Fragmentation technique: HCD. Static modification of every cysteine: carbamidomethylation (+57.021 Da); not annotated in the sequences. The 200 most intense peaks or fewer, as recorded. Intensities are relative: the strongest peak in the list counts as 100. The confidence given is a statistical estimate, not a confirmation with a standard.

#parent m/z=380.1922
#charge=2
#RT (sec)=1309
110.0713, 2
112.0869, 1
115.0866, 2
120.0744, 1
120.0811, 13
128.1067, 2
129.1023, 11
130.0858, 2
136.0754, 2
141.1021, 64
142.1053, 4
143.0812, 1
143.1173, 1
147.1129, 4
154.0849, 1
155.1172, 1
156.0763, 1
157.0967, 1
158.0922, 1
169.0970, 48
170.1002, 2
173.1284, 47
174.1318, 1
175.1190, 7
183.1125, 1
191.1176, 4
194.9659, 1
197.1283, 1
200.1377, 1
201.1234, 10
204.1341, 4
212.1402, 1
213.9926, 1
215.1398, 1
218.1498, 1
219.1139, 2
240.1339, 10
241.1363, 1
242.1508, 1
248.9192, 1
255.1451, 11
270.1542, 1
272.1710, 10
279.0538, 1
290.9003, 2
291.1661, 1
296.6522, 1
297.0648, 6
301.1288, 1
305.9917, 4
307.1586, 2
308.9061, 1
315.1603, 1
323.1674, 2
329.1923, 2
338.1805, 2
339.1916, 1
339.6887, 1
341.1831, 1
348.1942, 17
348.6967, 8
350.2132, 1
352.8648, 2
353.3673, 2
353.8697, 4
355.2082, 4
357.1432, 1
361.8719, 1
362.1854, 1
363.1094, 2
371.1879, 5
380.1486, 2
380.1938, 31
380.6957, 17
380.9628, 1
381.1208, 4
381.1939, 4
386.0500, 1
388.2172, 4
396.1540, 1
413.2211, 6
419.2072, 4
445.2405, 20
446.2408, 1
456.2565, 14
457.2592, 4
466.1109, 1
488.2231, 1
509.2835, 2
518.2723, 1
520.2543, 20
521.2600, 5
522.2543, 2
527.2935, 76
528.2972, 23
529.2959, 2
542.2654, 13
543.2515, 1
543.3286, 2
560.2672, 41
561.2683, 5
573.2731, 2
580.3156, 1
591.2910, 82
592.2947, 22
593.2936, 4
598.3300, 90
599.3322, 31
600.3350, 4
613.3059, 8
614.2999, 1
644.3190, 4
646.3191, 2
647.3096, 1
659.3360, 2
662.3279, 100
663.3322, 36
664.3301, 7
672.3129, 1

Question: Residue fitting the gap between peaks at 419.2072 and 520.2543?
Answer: The residue matching the gap of 101.0471 is threonine (T), residue mass 101.0477.

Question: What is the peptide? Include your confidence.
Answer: PAATM[Oxidation]PR
Chance of being right: 0.99

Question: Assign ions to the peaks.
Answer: R-NH3 immonium at 112.0869 | int. AA-CO at 115.0866 | a2 at 141.1021 | a2 isotope at 142.1053 | int. AA at 143.0812 | y1-NH3 at 158.0922 | b2 at 169.0970 | b2 isotope at 170.1002 | y1 at 175.1190 | a3 at 212.1402 | b3 at 240.1339 | b3 isotope at 241.1363 | y2-NH3 at 255.1451 | y2 at 272.1710 | b4-H2O at 323.1674 | b4 at 341.1831 | precursor-CH4SO(2+) at 348.1942 | precursor-CH4SO(2+) isotope at 348.6967 | y3-CH4SO at 355.2082 | precursor-H2O(2+) at 371.1879 | precursor(2+) at 380.1938 | precursor(2+) isotope at 380.6957 | precursor(2+) 2nd isotope at 381.1939 | y3 at 419.2072 | y4-CH4SO at 456.2565 | y4-CH4SO isotope at 457.2592 | y4 at 520.2543 | y4 isotope at 521.2600 | y5-CH4SO at 527.2935 | y5-CH4SO isotope at 528.2972 | y5-CH4SO 2nd isotope at 529.2959 | y5 at 591.2910 | y5 isotope at 592.2947 | y5 2nd isotope at 593.2936 | y6-CH4SO at 598.3300 | y6-CH4SO isotope at 599.3322 | y6-CH4SO 2nd isotope at 600.3350 | y6-H2O at 644.3190 | y6 at 662.3279 | y6 isotope at 663.3322 | y6 2nd isotope at 664.3301

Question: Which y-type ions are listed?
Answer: y1, y2, y3, y4, y5 and y6.

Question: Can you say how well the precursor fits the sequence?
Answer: The computed m/z is 380.1945; the error is therefore -6.1 ppm.

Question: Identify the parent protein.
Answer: TOM1-like protein 2 (TOM1L2, Q6ZVM7), residues 174 to 180.